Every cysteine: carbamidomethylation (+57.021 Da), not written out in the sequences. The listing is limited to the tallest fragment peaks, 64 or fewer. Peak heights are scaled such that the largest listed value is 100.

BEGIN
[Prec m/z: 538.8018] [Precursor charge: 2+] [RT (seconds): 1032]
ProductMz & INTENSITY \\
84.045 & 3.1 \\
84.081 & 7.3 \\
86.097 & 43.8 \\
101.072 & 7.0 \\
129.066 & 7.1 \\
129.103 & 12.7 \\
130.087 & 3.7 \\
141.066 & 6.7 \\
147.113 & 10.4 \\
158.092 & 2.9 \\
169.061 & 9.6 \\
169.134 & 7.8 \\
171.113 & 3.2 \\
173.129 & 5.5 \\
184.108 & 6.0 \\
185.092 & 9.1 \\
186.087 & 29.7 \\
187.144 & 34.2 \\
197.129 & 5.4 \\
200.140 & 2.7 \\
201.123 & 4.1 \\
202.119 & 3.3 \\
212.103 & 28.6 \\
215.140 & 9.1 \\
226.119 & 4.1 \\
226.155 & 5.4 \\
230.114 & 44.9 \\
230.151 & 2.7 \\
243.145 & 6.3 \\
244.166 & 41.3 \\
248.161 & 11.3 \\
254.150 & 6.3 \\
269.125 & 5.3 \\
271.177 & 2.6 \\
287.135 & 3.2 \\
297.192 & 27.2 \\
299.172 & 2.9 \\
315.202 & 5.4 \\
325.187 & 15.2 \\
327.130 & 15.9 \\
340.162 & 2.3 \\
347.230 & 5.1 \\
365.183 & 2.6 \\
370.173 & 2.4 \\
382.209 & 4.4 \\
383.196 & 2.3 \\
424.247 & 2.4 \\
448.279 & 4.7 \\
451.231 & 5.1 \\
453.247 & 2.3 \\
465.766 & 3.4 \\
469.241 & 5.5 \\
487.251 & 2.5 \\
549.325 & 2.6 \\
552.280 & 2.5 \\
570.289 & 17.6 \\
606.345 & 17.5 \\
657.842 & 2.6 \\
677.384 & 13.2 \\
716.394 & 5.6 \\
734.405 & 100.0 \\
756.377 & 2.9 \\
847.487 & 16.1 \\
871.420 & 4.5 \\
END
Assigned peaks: 147.113 y1+ +K | 248.161 y2+ +T | 347.230 y3+ +V | 448.279 y4+ +T | 549.325 y5+ +T | 606.345 y6+ +G | 677.384 y7+ +A | 734.405 y8+ +G | 847.487 y9+ +I | 424.247 y9++ | 129.066 b2+ +GA | 230.114 b3+ +T | 129.103 y1-H2O+ | 130.087 y1-NH3+ | 230.151 y2-H2O+ | 716.394 y8-H2O+ | 465.766 y10-H2O++ | 212.103 b3-H2O+ | 325.187 b4-H2O+ | 382.209 b5-H2O+ | 453.247 b6-H2O+ | 101.072 a2+ | 202.119 a3+ | 171.113 internal-IG | 173.129 internal-TV-CO | 186.087 internal-GAG | 187.144 internal-TI-CO | 197.129 internal-TI-H2O | 201.123 internal-TV | 215.140 internal-TI | 287.135 internal-GAGT | 299.172 internal-IGAG | 84.081 Imm-K-NH3 | 86.097 Imm-L/I
Peptide matches:
- GATIGAGTTVTK (prob. 99%)
PTMs: none
Calculated mass: 1075.5873 Da
Error: +1.6 ppm
Explained intensity: 68%
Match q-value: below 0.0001
Precursor neutral mass: 1075.589 Da

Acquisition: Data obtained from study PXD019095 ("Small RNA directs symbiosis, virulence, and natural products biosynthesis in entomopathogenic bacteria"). Derived from Photorhabdus laumondii. Proteolytic enzyme: trypsin. Mass spectrometer: Q Exactive.